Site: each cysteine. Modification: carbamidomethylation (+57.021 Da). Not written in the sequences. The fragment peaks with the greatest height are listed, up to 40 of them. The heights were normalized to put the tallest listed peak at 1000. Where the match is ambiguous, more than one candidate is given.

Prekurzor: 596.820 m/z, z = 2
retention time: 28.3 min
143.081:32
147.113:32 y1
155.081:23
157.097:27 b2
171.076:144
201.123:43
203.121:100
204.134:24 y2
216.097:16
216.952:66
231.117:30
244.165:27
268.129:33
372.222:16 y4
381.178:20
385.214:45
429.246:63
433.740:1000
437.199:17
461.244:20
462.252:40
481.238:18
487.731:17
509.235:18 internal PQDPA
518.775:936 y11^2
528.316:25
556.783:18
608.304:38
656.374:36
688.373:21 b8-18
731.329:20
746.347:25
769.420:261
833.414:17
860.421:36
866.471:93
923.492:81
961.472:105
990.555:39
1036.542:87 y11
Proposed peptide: VGGLGPPQDPAGK - 0.35

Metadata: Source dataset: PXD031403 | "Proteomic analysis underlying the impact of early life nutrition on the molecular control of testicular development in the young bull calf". Species sampled: Bos taurus. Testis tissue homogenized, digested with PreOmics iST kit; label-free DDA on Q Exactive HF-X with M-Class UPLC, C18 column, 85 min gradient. Recorded for this sample: material: testes parenchyma. Digestion: trypsin. Fragmentation was carried out by HCD.